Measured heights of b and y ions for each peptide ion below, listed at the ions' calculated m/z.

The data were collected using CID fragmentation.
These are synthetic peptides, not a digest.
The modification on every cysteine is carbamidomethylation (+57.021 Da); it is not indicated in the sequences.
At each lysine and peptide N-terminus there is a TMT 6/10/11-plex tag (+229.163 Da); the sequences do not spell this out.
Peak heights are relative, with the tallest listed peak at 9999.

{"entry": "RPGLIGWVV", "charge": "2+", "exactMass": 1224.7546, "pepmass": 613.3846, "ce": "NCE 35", "ions": [[217.155,200,"y2"],[327.218,200,"b4++"],[383.760,200,"b5++"],[386.271,800,"b1"],[403.234,100,"y3"],[412.271,700,"b6++"],[483.324,600,"b2"],[505.311,9599,"b7++"],[554.845,9999,"b8++"],[573.340,100,"y5"],[653.430,300,"b4"],[766.514,500,"b5"],[823.535,800,"b6"],[840.498,600,"y8"],[1009.614,1700,"b7"],[1108.683,200,"b8"]]}

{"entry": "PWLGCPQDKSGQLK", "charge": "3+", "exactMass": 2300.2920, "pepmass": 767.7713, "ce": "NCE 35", "ions": [[376.276,1100,"y1"],[489.360,600,"y2"],[513.302,1400,"b2"],[559.869,9999,"y6++"],[617.418,800,"y3"],[626.386,1600,"b3"],[674.440,800,"y4"],[681.411,100,"y8++"],[683.408,600,"b4"],[729.938,3501,"y9++"],[761.472,400,"y5"],[809.953,800,"y10++"],[814.437,700,"b10++"],[838.464,4299,"y11++"],[843.438,1899,"b5"],[895.006,1899,"y12++"],[906.977,1500,"b12++"],[963.519,1500,"b13++"],[988.045,1100,"y13++"],[1068.550,300,"b7"],[1118.730,700,"y6"],[1183.577,3701,"b8"],[1233.757,200,"y7"],[1458.868,400,"y9"]]}

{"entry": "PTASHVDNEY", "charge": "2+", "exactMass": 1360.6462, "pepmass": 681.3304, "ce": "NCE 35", "ions": [[311.124,100,"y2"],[362.203,1400,"b5++"],[411.737,1000,"b6++"],[425.167,200,"y3"],[428.271,200,"b2"],[469.251,2099,"b7++"],[499.308,500,"b3"],[518.223,300,"y9++"],[526.272,3999,"b8++"],[540.194,300,"y4"],[586.340,900,"b4"],[590.793,9999,"b9++"],[639.262,300,"y5"],[723.399,1899,"b5"],[776.321,300,"y6"],[822.467,2500,"b6"],[863.353,200,"y7"],[937.494,1100,"b7"],[1051.537,200,"b8"]]}

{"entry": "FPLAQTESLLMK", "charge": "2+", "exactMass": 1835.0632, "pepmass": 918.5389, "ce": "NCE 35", "ions": [[376.276,2300,"y1"],[377.239,4599,"b1"],[474.291,500,"b2"],[475.283,200,"y6++"],[507.316,2600,"y2"],[587.375,1600,"b3"],[620.400,2500,"y3"],[658.413,1800,"b4"],[730.423,1300,"y11++"],[733.484,1000,"y4"],[786.471,1999,"b5"],[820.516,3000,"y5"],[887.519,900,"b6"],[949.559,1400,"y6"],[1016.561,1400,"b7"],[1050.607,3300,"y7"],[1103.593,800,"b8"],[1178.665,1899,"y8"],[1216.677,1200,"b9"],[1249.702,2199,"y9"],[1329.762,1600,"b10"],[1362.786,500,"y10"],[1459.839,9999,"y11"],[1460.802,6401,"b11"]]}

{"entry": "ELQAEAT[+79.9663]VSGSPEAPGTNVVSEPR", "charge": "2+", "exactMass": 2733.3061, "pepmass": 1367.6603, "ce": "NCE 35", "ions": [[472.297,800,"b2"],[488.246,500,"y4"],[587.315,600,"y5"],[600.355,1999,"b3"],[671.393,1600,"b4"],[676.844,200,"y13++"],[686.383,200,"y6"],[800.435,4699,"b5"],[871.472,3000,"b6"],[901.474,200,"y8"],[932.428,200,"y18++"],[958.495,600,"y9"],[1032.468,300,"y20++"],[1052.486,700,"b7"],[1055.548,9999,"y10"],[1067.986,400,"y21++"],[1126.585,6298,"y11"],[1132.016,200,"y22++"],[1151.555,300,"b8"],[1188.558,200,"y23++"],[1238.587,400,"b9"],[1255.628,600,"y12"],[1295.608,700,"b10"],[1352.680,3899,"y13"],[1382.640,200,"b11"],[1439.713,1800,"y14"],[1479.693,400,"b12"],[1496.734,2700,"y15"],[1583.766,6201,"y16"],[1608.736,1100,"b13"],[1679.773,1899,"b14"],[1682.834,3501,"y17"],[1776.825,100,"b15"],[1863.848,300,"y18"],[1934.895,400,"b17"]]}

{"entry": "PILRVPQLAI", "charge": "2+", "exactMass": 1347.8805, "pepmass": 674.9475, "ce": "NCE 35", "ions": [[203.139,100,"y2"],[316.223,100,"y3"],[404.784,400,"b5++"],[440.307,1200,"b2"],[453.310,300,"b6++"],[517.340,6000,"b7++"],[541.334,900,"y5"],[553.391,1000,"b3"],[573.882,9999,"b8++"],[640.403,500,"y6"],[709.492,1200,"b4"],[796.504,600,"y7"],[808.561,1300,"b5"],[909.588,800,"y8"],[1022.672,300,"y9"],[1033.672,400,"b7"],[1146.756,200,"b8"]]}

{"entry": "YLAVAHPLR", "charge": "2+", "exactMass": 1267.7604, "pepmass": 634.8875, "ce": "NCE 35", "ions": [[288.203,200,"y2"],[346.714,100,"y6++"],[385.256,2600,"y3"],[393.234,4799,"b1"],[442.763,2600,"b6++"],[491.290,700,"b7++"],[506.318,4199,"b2"],[522.315,2600,"y4"],[547.832,1200,"b8++"],[577.355,5200,"b3"],[593.352,3200,"y5"],[676.423,4499,"b4"],[692.420,3000,"y6"],[747.460,9999,"b5"],[763.457,6098,"y7"],[876.541,6699,"y8"],[884.519,5200,"b6"],[981.572,500,"b7"],[1094.656,2500,"b8"]]}

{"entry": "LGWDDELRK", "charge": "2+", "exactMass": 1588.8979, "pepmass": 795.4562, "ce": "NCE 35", "ions": [[343.254,1200,"b1"],[376.276,3401,"y1"],[387.755,500,"y4++"],[400.276,600,"b2"],[445.269,1400,"y5++"],[502.782,200,"y6++"],[532.377,700,"y2"],[586.355,800,"b3"],[595.822,300,"y7++"],[607.822,1300,"b8++"],[624.333,600,"y8++"],[645.461,5200,"y3"],[701.382,9301,"b4"],[774.503,9999,"y4"],[816.409,8300,"b5"],[889.530,7797,"y5"],[945.452,3899,"b6"],[1004.557,1100,"y6"],[1058.536,400,"b7"],[1190.637,600,"y7"],[1214.637,2500,"b8"],[1247.658,2500,"y8"]]}